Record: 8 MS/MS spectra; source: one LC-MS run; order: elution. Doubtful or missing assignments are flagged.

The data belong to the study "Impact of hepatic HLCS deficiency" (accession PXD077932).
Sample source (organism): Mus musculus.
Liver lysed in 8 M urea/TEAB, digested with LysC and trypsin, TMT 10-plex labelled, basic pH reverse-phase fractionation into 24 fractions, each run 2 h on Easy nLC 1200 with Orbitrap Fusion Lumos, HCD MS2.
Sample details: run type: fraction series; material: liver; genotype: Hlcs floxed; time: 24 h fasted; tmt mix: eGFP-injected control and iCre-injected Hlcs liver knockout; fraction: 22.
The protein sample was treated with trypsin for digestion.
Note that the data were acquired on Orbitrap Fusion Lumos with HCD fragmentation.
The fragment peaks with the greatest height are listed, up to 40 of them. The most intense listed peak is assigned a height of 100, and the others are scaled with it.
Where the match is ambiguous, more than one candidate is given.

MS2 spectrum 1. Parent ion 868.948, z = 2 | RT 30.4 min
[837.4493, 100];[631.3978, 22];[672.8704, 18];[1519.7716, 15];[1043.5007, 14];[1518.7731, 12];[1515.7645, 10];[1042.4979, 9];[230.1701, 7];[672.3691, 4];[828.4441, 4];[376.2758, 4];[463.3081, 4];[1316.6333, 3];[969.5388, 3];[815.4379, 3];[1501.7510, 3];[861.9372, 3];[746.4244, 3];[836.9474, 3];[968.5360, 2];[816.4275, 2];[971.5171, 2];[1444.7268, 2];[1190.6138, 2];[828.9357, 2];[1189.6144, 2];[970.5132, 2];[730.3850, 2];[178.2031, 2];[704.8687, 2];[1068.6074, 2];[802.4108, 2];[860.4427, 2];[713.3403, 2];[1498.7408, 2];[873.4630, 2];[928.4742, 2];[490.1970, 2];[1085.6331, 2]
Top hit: LTDC[+57.0215]VVM[+15.9949]RDPASK[+229.1629]
Confidence in the match: 75%
Lower-ranked matches: none
Measured neutral mass: 1735.881 Da
Ion assignments: 631.3978 = y4, 1042.4979 = b9-64, 230.1701 = cleaved tag, 376.2758 = y1, 463.3081 = y2, 746.4244 = y5, 836.9474 = p-64(2+), 490.1970 = b4

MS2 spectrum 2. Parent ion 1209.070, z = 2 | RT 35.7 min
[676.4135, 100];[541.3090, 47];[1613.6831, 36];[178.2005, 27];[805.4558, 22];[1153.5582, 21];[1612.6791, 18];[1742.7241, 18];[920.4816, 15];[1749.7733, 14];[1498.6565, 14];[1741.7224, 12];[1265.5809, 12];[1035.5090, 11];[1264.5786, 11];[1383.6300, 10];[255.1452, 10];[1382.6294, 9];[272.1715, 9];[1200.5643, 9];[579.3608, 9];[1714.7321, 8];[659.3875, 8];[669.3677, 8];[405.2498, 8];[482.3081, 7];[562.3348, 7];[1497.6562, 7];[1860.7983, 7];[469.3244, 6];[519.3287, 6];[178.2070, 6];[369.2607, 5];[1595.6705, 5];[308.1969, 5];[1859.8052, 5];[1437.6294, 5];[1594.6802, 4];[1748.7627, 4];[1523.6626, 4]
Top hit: IVRGDQPGASGDNDDDEPPPLPR
Confidence in the match: 99%
Lower-ranked matches: none
Mods: none; Theoretical neutral mass: 2416.1255 Da; Backbone bonds with an ion: 12 of 22; Taxon: Mus musculus; Measured neutral mass: 2416.125 Da
Ion assignments: 676.4135 = y6, 541.3090 = b5, 805.4558 = y7, 1153.5582 = b12, 1612.6791 = b16, 1742.7241 = b17+i, 920.4816 = y8, 1741.7224 = b17, 1265.5809 = y11+i, 1035.5090 = y9, 1264.5786 = y11, 1383.6300 = b14+i, 255.1452 = y2-17, 1382.6294 = b14, 272.1715 = y2, 1200.5643 = p-17(2+), 579.3608 = y5, 659.3875 = y6-17, 669.3677 = b6, 405.2498 = internal PPPL, 482.3081 = y4, 562.3348 = y5-17, 1497.6562 = b15, 1860.7983 = y18-17+i, 369.2607 = b3, 308.1969 = internal PPL, 1859.8052 = y18-17, 1748.7627 = y17, 1523.6626 = y14

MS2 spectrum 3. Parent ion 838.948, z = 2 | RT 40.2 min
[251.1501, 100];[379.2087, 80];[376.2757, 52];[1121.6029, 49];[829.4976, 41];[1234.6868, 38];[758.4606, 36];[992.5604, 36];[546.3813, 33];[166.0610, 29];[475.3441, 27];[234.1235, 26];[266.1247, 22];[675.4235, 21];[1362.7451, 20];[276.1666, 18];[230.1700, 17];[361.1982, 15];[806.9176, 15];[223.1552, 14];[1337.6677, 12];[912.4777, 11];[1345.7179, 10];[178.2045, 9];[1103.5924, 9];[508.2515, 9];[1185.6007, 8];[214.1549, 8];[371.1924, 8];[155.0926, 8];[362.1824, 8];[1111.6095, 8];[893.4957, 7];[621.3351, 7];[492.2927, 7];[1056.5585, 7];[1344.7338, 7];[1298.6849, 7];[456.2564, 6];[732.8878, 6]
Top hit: IHQIEYAM[+15.9949]EAVK[+229.1629]
Confidence in the match: 99%
Lower-ranked matches: none
Mods: oxidation on M8 and a TMT 6/10/11-plex tag on K12; Theoretical neutral mass: 1675.8806 Da; Backbone bonds with an ion: 9 of 11; Taxon: Mus musculus; Measured neutral mass: 1675.881 Da
Ion assignments: 251.1501 = b2, 379.2087 = b3, 376.2757 = y1, 1121.6029 = y8-64, 829.4976 = y6-64, 1234.6868 = y9-64, 758.4606 = y5-64, 992.5604 = y7-64, 546.3813 = y3, 475.3441 = y2, 266.1247 = internal HQ, 675.4235 = y4, 1362.7451 = y10-64, 230.1700 = cleaved tag, 361.1982 = b3-18, 223.1552 = a2, 508.2515 = internal HQIE, 1185.6007 = y8, 371.1924 = internal QIE, 362.1824 = b3-17, 893.4957 = y6, 621.3351 = b5, 492.2927 = b4, 1056.5585 = y7, 1298.6849 = y9

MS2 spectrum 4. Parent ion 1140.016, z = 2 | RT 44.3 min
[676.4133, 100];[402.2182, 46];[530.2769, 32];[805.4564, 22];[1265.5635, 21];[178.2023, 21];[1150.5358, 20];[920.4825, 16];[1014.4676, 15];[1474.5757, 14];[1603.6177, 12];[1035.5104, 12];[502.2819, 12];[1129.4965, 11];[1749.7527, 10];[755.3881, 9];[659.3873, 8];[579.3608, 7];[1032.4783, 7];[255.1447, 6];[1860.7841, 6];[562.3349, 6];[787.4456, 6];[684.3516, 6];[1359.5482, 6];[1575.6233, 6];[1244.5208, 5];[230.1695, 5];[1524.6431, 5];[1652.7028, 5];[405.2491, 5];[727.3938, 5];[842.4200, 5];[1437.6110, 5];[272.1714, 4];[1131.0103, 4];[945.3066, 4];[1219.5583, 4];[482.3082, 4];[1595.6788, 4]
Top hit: [+229.1629]-GDQPGASGDN[+0.9840]DDDEPPPLPR
Confidence in the match: 99%
Lower-ranked matches: none
Mods: a TMT 6/10/11-plex tag on the N-terminus and deamidation on N10; Theoretical neutral mass: 2278.0189 Da; Backbone bonds with an ion: 15 of 19; Taxon: Mus musculus; Measured neutral mass: 2278.017 Da
Ion assignments: 676.4133 = y6, 402.2182 = b2, 530.2769 = b3, 805.4564 = y7, 1265.5635 = y11, 1150.5358 = y10, 920.4825 = y8, 1014.4676 = b9, 1474.5757 = b13, 1603.6177 = b14, 1035.5104 = y9, 502.2819 = a3, 1129.4965 = b10, 1749.7527 = y17, 755.3881 = b6, 659.3873 = y6-17, 579.3608 = y5, 255.1447 = y2-17, 1860.7841 = y18-17, 562.3349 = y5-17, 787.4456 = y7-18, 684.3516 = b5, 1359.5482 = b12, 1575.6233 = a14, 1244.5208 = b11, 230.1695 = cleaved tag, 1524.6431 = y14, 1652.7028 = y16, 405.2491 = internal PPPL, 727.3938 = a6, 842.4200 = b7, 1437.6110 = y13, 272.1714 = y2, 1131.0103 = p-18(2+), 482.3082 = y4, 1595.6788 = y15

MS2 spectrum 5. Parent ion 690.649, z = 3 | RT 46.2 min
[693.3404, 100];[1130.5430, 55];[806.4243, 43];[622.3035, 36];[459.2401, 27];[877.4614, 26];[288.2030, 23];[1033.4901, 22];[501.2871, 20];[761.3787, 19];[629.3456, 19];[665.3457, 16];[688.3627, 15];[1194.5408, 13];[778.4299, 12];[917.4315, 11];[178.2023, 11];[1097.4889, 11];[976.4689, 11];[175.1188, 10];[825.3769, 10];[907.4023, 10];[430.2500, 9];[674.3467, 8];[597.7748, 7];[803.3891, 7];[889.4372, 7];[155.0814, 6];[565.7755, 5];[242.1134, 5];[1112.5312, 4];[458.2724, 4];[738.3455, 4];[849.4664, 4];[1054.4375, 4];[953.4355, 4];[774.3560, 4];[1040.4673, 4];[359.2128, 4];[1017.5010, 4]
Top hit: [+229.1629]-EAAQM[+15.9949]DM[+31.9898]VNDGVEDLR
Confidence in the match: 90%
Lower-ranked matches: none
Mods: a TMT 6/10/11-plex tag on the N-terminus, oxidation on M5 and dioxidation on M7; Theoretical neutral mass: 2068.9244 Da; Backbone bonds with an ion: 10 of 15; Taxon: Mus musculus; Measured neutral mass: 2068.925 Da
Ion assignments: 288.2030 = y2, 501.2871 = b3, 629.3456 = b4, 688.3627 = y6, 917.4315 = y8, 175.1188 = y1, 430.2500 = b2, 803.3891 = y7, 1054.4375 = b7, 359.2128 = b1

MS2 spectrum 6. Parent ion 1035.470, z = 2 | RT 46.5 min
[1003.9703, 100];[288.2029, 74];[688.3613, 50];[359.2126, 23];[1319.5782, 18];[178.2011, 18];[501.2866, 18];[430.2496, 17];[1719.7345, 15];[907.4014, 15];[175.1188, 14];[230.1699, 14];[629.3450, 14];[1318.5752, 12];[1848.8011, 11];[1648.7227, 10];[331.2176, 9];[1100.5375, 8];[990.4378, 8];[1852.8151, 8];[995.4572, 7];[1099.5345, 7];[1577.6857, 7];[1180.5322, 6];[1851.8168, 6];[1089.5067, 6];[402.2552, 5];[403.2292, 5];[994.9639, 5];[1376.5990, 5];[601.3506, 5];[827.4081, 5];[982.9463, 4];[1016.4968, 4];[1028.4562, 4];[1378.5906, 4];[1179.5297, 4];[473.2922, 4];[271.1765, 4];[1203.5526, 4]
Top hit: [+229.1629]-EAAQM[+15.9949]DM[+31.9898]VNDGVEDLR
Confidence in the match: 90%
Lower-ranked matches: none
Mods: a TMT 6/10/11-plex tag on the N-terminus, oxidation on M5 and dioxidation on M7; Theoretical neutral mass: 2068.9244 Da; Backbone bonds with an ion: 10 of 15; Taxon: Mus musculus; Measured neutral mass: 2068.925 Da
Ion assignments: 288.2029 = y2, 688.3613 = y6, 359.2126 = b1, 1319.5782 = b10-64+i, 501.2866 = b3, 430.2496 = b2, 175.1188 = y1, 230.1699 = cleaved tag, 629.3450 = b4, 1318.5752 = b10-64, 331.2176 = a1, 990.4378 = b7-64, 1089.5067 = b8-64, 402.2552 = a2, 403.2292 = y3, 601.3506 = a4, 827.4081 = b6-64, 1016.4968 = y9, 1179.5297 = y10, 473.2922 = a3, 271.1765 = y2-17, 1203.5526 = b9-64

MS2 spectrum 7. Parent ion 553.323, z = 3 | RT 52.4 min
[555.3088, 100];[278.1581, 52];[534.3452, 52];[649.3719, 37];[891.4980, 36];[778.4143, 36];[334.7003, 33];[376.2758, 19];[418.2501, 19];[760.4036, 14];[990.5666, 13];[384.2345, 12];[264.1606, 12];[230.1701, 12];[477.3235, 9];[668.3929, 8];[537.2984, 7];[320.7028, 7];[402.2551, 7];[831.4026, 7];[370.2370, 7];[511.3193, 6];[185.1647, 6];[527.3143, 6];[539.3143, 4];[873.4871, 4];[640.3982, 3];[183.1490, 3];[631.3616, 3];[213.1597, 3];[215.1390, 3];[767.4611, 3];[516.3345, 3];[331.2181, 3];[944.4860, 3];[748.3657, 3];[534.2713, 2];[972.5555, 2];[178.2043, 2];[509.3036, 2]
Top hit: [+229.1629]-TAH[+15.9949]IVLEDGTK[+229.1629]
Confidence in the match: 70%
Lower-ranked matches: none
Measured neutral mass: 1656.947 Da
Ion assignments: 555.3088 = b3, 278.1581 = b3(2+), 534.3452 = y3, 649.3719 = y4, 891.4980 = y6, 778.4143 = y5, 334.7003 = b4(2+), 376.2758 = y1, 760.4036 = y5-18, 990.5666 = y7, 384.2345 = b5(2+), 230.1701 = cleaved tag, 477.3235 = y2, 668.3929 = b4, 537.2984 = b3-18, 402.2551 = b2, 185.1647 = internal IV-28, 527.3143 = a3, 873.4871 = y6-18, 640.3982 = a4, 631.3616 = y4-18, 213.1597 = internal IV, 767.4611 = b5, 516.3345 = y3-18, 331.2181 = b1, 972.5555 = y7-18

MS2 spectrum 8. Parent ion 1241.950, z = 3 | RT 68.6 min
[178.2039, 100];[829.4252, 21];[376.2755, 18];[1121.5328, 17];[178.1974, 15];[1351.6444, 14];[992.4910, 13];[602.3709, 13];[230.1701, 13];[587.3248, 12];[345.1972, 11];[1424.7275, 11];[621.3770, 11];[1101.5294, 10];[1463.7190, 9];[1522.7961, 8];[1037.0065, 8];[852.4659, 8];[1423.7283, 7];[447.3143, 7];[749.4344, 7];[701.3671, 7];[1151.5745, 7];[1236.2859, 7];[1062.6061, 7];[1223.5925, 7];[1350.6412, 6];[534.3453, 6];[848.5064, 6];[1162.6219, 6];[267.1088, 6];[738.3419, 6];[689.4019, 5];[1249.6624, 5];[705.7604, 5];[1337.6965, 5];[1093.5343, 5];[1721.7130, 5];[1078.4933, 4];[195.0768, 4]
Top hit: [+229.1629]-DIENQYETQITQ[+0.9840]IEHEVSSSGQEVQSSAK[+229.1629]
Confidence in the match: 70%
Lower-ranked matches: [+229.1629]-DIENQYETQITQIEHEVSSSGQEVQSSAK[+229.1629] picked at isotope +1 - 20%
Taxon: Homo sapiens; Measured neutral mass: 3722.828 Da
Ion assignments, taking the likeliest candidate: 829.4252 = b5, 376.2755 = y1, 1121.5328 = b7, 992.4910 = b6, 230.1701 = cleaved tag, 587.3248 = b3, 345.1972 = b1, 1424.7275 = y12+i, 621.3770 = y4, 1101.5294 = b16(2+), 1463.7190 = b10, 1522.7961 = y13, 1037.0065 = b15(2+), 1423.7283 = y12, 447.3143 = y2, 749.4344 = y5, 701.3671 = b4, 1350.6412 = b9, 534.3453 = y3, 848.5064 = y6, 1162.6219 = y9, 267.1088 = internal EH, 1249.6624 = y10, 1093.5343 = a7